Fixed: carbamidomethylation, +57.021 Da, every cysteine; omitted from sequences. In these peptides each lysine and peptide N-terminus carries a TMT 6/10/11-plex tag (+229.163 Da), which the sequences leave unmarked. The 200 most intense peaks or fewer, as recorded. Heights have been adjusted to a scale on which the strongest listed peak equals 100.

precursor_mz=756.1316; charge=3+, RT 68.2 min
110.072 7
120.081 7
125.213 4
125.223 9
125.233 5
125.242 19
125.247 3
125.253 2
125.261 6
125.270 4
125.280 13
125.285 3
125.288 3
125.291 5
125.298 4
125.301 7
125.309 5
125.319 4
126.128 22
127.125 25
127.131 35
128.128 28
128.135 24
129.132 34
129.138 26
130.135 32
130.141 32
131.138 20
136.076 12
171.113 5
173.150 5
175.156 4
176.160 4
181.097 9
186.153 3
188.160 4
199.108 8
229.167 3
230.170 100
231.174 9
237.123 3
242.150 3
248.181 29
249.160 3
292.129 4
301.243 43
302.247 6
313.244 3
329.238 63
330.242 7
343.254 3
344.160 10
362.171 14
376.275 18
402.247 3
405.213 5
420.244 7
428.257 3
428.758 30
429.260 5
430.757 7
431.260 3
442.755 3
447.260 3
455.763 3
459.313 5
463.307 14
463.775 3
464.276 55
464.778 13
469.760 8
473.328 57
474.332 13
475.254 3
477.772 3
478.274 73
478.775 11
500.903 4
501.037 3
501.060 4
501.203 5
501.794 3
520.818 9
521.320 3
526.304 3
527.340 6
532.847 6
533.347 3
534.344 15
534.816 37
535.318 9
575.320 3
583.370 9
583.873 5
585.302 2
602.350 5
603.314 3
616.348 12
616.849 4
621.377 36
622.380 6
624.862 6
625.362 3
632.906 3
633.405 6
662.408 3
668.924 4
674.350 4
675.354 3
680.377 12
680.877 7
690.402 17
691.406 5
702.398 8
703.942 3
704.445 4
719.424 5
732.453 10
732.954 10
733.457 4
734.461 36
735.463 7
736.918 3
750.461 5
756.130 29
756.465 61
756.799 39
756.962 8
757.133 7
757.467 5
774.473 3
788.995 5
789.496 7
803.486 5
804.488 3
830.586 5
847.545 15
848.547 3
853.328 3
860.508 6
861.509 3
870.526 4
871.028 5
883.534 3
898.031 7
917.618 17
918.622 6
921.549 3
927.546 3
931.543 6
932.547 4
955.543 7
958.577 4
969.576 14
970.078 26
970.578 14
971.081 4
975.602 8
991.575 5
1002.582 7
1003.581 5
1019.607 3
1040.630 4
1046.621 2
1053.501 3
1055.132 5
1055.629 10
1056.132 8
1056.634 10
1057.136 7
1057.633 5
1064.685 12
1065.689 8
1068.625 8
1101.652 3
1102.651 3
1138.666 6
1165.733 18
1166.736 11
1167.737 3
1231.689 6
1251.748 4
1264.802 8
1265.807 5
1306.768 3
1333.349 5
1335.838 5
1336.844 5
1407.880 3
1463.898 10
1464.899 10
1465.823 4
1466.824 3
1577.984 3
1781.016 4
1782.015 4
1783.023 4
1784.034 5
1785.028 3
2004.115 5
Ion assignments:
y(1) +K: 376.275
y(2) +P: 473.328
y(3) +K: 830.586
y(4) +S: 917.618
y(4)(2+): 459.313
y(5) +F: 1064.685
y(5)(2+): 532.847
y(6) +T: 1165.733
y(6)(2+): 583.370
y(7) +V: 1264.802
y(7)(2+): 632.906
y(8) +A: 1335.838
y(9)(2+) +A: 703.942
y(10) +G: 1463.898
y(10)(2+): 732.453
y(11)(2+) +I: 788.995
y(12)(2+) +Y: 870.526
y(14)(2+) +PT: 969.576
b(1) +V: 329.238
b(3) +PT: 527.340
b(4) +Y: 690.402
b(5) +I: 803.486
b(6) +G: 860.508
b(7) +A: 931.543
b(8) +A: 1002.582
b(9) +V: 1101.652
a(1): 301.243
a(4): 662.408
p-17(3+): 750.461
p(3+): 756.130
IGA internal: 242.150
PTY-18 internal: 344.160
PTY internal: 362.171
YIGA internal: 405.213
PTYI internal: 475.254
PTYIGA internal: 603.314
Imm-F: 120.081
Imm-Y: 136.076
intact tag: 230.170
reporter ion: 126.128
reporter ion: 127.125
reporter ion: 127.131
reporter ion: 128.128
reporter ion: 128.135
reporter ion: 129.132
reporter ion: 129.138
reporter ion: 130.135
reporter ion: 130.141
reporter ion: 131.138
intact tag iso1: 231.174
a(1) iso1: 302.247
b(1) iso1: 330.242
y(2) iso1: 474.332
y(5)(2+) iso1: 533.347
y(6)(2+) iso1: 583.873
b(4) iso1: 691.406
y(9)(2+) iso1: 704.445
y(10)(2+) iso1: 732.954
y(10)(2+) iso2: 733.457
p(3+) iso1: 756.465
p(3+) iso2: 756.799
p(3+) iso3: 757.133
y(11)(2+) iso1: 789.496
b(5) iso1: 804.488
b(6) iso1: 861.509
y(12)(2+) iso1: 871.028
y(4) iso1: 918.622
b(7) iso1: 932.547
y(14)(2+) iso1: 970.078
y(14)(2+) iso2: 970.578
y(14)(2+) iso3: 971.081
b(8) iso1: 1003.581
y(5) iso1: 1065.689
b(9) iso1: 1102.651
y(6) iso1: 1166.736
y(6) iso2: 1167.737
y(7) iso1: 1265.807
y(8) iso1: 1336.844
y(10) iso1: 1464.899
Peptide call: VPTYIGAAVTFSKPK
Estimated probability: 99%
Mods: only the fixed ones
Molecular formula: C99[13C]12H179N20[15N]3O26
Theoretical neutral mass: 2265.3705 Da
Matched intensity: 56%
Cleavages seen: 13 of 14
From protein: ATP synthase subunit g (atp5l, A0A8C4ZPT6)
Position in protein: 12-26
Species: Gadus morhua
Order not fixed by the main ion series: P2-T3

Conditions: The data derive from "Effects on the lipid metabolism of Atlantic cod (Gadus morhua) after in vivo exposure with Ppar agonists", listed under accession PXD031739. Sample: Gadus morhua. Sample conditions: material: liver. Protease used: trypsin. Which instrument and fragmentation? Q Exactive and HCD.